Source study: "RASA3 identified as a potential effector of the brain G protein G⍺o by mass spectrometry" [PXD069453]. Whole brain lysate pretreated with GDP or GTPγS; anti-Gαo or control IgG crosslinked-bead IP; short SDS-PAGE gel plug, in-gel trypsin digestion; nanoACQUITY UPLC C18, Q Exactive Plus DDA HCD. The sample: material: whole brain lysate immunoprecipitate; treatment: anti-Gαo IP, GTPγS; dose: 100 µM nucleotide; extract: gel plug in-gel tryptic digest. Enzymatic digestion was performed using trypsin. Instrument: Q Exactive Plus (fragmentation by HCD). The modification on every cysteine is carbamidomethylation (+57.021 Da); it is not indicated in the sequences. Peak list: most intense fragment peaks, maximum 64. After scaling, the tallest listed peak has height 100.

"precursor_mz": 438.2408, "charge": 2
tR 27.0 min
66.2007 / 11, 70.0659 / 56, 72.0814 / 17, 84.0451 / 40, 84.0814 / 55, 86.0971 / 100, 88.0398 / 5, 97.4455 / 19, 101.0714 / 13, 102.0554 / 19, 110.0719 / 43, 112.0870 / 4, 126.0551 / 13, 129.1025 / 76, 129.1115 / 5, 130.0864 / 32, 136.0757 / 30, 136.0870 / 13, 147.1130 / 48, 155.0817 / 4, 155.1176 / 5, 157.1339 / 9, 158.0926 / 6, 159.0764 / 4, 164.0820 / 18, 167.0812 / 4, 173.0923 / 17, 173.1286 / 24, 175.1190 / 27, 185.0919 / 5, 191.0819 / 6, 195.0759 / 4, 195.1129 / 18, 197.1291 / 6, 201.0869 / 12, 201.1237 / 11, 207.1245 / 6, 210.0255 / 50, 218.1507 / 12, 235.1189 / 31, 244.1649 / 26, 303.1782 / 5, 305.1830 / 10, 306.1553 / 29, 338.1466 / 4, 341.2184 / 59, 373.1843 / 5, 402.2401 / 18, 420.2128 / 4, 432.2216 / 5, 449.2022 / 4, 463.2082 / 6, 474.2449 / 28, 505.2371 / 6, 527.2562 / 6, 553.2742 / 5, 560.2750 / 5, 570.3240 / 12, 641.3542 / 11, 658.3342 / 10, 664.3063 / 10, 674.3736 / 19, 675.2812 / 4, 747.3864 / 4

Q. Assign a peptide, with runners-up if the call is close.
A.
  [+26.0157]-HAAPAPSAK 0.85

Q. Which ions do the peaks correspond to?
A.
129.1025	y1-H2O
70.0659	imm. P
84.0814	imm. K-NH3
147.1130	y1
110.0719	imm. H
130.0864	y1-NH3
235.1189	b2
306.1553	b3
474.2449	b5
164.0820	b1
402.2401	y4
136.0870	a1
570.3240	y6
218.1507	y2
641.3542	y7
201.1237	y2-NH3
658.3342	b7
305.1830	y3
207.1245	a2